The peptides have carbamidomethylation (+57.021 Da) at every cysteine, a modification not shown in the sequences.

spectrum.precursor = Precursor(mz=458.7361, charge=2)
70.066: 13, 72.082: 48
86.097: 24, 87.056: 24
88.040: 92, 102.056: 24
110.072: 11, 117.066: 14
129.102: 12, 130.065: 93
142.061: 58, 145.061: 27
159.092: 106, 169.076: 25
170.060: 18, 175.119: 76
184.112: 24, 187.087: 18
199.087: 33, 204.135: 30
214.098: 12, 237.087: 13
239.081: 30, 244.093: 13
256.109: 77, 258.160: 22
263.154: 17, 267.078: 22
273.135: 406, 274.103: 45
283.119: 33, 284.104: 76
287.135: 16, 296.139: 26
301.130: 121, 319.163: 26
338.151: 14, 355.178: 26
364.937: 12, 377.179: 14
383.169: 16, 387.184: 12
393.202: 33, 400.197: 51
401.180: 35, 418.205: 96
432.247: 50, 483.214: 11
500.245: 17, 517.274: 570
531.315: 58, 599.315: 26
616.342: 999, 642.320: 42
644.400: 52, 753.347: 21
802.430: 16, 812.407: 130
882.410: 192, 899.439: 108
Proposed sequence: NWVVNER (almost certain, 99%)
Elemental formula: C40H61N13O12 | Calculated mass: 915.4563 Da | Error: +1.5 ppm | Share of listed intensity explained: 64% | Cleavages seen: 4 of 6
Fragment assignments:
- y5+, 616.342
- y4+, 517.274
- a2+, 273.135
- b2+, 301.130
- Imm-W, 159.092
- y3+, 418.205
- b2-NH3+, 284.104
- y1+, 175.119
- b3+, 400.197
- Imm-V, 72.082
- y3-NH3+, 401.180
- b2-H2O+, 283.119
- y6-NH3++, 393.202
- y5-NH3+, 599.315
- a1+, 87.056
- Imm-E, 102.056
- y4-NH3+, 500.245
- y2-NH3+, 287.135
- b3-NH3+, 383.169
- internal NE, 244.093
Probable co-eluting peptide: SGELVLDGK [z=2] - b2+ 145.061, y2+ 204.135, b3+ 274.103, y3+ 319.163, y4+ 432.247, y5+ 531.315, y6+ 644.400

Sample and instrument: This sample is of Salmonella enterica subsp. enterica serovar Typhimurium str. 14028S origin. The study examines how Salmonella Typhimurium adapts its proteome to growth outside the host, combining nutrient-rich (LB) or minimal (PCN) medium with growth temperatures from 8 °C to 37 °C. Whole-cell lysates of wild-type cultures at late-log phase were analysed by label-free quantification, with three biological replicates per condition. Each lower temperature was compared with 37 °C in the same medium. The sample: strain: 14028s (NCTC 12023); genotype: wild type; material: whole cell lysate; treatment: growth temperature 20 °C; medium: LB medium. Cleaved with trypsin. Acquisition was done on Q Exactive.